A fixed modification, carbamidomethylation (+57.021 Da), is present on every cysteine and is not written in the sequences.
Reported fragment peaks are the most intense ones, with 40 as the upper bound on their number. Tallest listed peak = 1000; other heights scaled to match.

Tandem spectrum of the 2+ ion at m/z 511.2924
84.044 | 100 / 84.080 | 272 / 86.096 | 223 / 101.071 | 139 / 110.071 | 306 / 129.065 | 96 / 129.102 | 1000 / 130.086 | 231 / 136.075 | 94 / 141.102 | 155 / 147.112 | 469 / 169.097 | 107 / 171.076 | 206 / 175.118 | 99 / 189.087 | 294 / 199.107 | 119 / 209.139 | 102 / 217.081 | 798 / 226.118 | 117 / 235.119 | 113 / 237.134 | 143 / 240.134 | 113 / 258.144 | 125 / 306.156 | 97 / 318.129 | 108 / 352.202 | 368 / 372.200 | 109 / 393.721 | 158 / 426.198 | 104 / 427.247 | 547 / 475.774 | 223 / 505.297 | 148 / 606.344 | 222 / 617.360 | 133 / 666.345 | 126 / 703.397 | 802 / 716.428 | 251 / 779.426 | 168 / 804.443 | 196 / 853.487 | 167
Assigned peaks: 147.112 = y1 +K; 617.360 = y5; 716.428 = y6 +V; 853.487 = y7 +H; 427.247 = y7(2+); 475.774 = y8(2+) +P; 169.097 = b2 +AP; 306.156 = b3 +H; 129.102 = y1-H2O; 130.086 = y1-NH3; 258.144 = y2-NH3; 141.102 = a2; 84.044 = imm(Q-NH3); 84.080 = imm(K-NH3); 86.096 = imm(L/I); 101.071 = imm(Q); 110.071 = imm(H)
Interpretation: APHVQLTQK, 99%
PTMs: none
Monoisotopic mass: 1020.5716 Da
Precursor mass error: -1.4 ppm
Backbone bonds with an ion: 5 of 8
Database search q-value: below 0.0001
Apparently also in the isolation window: TDTPTSGTIK, charge 2, m/z 510.76; its peaks: 217.081 = b2; 318.129 = b3; 505.297 = y5; 606.344 = y6; 703.397 = y7; 804.443 = y8

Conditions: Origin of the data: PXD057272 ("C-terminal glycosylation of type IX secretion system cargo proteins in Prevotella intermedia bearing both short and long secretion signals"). organism=Prevotella intermedia ATCC 25611 = DSM 20706. Experimental condition: strain: ATCC 25611; medium: brain-heart infusion and tryptic soy broth with hemin, vitamin K and cysteine; time: 24 h growth. The digestion used trypsin. Data acquired on Orbitrap Fusion Lumos.